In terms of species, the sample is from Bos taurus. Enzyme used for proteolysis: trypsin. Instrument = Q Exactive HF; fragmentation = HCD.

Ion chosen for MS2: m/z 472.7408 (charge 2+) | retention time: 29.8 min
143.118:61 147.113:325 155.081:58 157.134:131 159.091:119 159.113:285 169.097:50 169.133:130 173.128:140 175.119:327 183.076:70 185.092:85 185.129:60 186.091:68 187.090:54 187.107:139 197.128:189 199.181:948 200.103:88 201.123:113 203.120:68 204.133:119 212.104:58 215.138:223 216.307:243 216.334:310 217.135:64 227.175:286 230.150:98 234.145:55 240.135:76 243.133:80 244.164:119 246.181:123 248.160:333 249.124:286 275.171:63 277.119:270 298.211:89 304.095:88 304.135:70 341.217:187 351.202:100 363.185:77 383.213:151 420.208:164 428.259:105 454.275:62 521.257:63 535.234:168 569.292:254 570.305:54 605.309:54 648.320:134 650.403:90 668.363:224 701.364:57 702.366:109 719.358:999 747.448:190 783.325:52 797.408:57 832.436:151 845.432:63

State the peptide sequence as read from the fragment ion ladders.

The neutral mass of the precursor (m/z 472.7408, 2+) is 943.467 Da.

y ions read from the C-terminal end; the starting point is water plus a proton (19.018):
y1 175.119: +156.101 = R
y3 383.213: +208.094 = possibly A + H
y4 569.292: +186.079 = W
y5 668.363: +99.071 = V
y6 797.408: +129.045 = E
Going from the last y ion to the whole peptide (MH+): 147.07 = F

Putting the steps together: FEVW[208.094 Da]R. This is not a full sequence.

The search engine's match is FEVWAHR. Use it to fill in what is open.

AH weighs 208.096, for the gap of 208.094.
Peptide mass: 943.466 Da (calculated).

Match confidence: almost certain
What each peak is:
175.119: y1
383.213: y3
569.292: y4
668.363: y5
797.408: y6
277.119: b2
249.124: a2
159.091: immonium W
Likely co-fragmented peptide: IIALDGDTK, 2+, precursor 473.27. Ions: y1 147.113, b2 227.175, y2 248.160, b3 298.211, y3 363.185, y4 420.208, y5 535.234, y6 648.320, y7 719.358, y8 832.436